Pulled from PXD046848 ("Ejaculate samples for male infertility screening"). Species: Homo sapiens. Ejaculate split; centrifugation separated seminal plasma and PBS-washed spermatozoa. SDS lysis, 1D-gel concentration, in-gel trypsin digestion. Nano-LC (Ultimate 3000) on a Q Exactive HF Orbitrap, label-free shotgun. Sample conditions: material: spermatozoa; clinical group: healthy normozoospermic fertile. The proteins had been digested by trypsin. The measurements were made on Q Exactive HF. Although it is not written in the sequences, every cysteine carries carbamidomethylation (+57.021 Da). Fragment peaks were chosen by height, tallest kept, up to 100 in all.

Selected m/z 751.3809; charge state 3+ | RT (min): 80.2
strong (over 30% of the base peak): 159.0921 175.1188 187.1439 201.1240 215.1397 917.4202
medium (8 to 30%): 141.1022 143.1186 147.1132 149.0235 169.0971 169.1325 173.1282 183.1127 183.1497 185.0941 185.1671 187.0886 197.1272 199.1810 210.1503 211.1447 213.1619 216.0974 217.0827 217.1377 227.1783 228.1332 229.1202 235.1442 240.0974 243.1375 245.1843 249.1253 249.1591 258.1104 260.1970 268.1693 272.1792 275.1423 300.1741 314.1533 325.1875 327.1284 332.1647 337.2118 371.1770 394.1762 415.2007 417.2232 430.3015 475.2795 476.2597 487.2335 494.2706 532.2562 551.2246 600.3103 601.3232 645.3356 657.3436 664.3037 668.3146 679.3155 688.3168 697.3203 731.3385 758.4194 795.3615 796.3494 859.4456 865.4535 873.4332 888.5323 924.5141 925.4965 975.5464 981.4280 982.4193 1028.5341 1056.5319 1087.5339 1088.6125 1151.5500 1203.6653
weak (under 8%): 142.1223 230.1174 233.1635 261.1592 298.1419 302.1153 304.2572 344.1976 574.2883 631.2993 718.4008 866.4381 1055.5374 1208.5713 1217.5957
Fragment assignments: y1+ +R = 175.1188, y4+ +M[Oxidation]ND = 551.2246, y5+ +I = 664.3037, y6+ +M = 795.3615, y7+ +W = 981.4280, y9+ +GL = 1151.5500, y11++ +LE = 697.3203, b2+ +TI = 215.1397, b8+ = 859.4456, y5-CH4SO+ = 600.3103, y9-CH4SO+ = 1087.5339, y11-H2O++ = 688.3168, b2-H2O+ = 197.1272, a2+ = 187.1439, int(EAP) = 298.1419, int(PSFLE) = 574.2883, imm W = 159.0921
Top candidate: TIIEAPSFLEGLWMIM[Oxidation]NDR, 0.90
Modified residues: oxidation on M16
Molecular formula: C101H158N24O30S2
Precursor error: +8.5 ppm
Explained intensity: 30%
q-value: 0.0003
Precursor neutral mass: 2251.121 Da
Stretches of unproven order: T1-I2, I3-F8, L9-E10, G11-L12, M16-D18